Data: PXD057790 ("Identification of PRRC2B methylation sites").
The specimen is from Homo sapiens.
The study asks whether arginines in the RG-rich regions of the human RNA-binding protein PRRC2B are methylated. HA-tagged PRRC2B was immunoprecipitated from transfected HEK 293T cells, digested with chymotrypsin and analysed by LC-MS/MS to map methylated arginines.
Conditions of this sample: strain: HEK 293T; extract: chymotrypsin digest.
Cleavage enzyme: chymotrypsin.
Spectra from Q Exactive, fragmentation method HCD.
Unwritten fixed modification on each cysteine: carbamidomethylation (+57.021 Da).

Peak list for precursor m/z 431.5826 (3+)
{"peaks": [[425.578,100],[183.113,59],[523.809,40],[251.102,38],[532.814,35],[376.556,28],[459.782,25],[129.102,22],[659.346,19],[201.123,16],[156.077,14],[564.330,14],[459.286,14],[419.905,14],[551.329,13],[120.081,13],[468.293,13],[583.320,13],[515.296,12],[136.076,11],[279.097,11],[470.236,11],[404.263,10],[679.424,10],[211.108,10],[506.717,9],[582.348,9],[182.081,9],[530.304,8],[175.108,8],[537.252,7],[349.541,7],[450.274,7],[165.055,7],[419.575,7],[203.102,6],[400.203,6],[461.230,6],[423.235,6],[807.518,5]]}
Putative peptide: EVEQKKKRTF
Est. probability: 99%
Chemical formula: C57H97N17O17 | Matched intensity: 50% | Bonds covered: 8 of 9 | Source protein: Small ribosomal subunit protein uS19 (RPS15, P62841) | Protein positions: 3-12 | Precursor neutral mass: 1291.726 Da | Specificity: one end was not made by the enzyme
Matched peaks: 120.081 imm. F; 201.123 a2; 211.108 b2-H2O; 404.263 y6 2+; 423.235 y3; 425.578 prec-H2O 3+; 459.286 y7-H2O 2+; 459.782 y7-NH3 2+; 468.293 y7 2+; 523.809 y8-H2O 2+; 532.814 y8 2+; 551.329 y4; 564.330 b9 2+; 582.348 y9 2+; 679.424 y5; 807.518 y6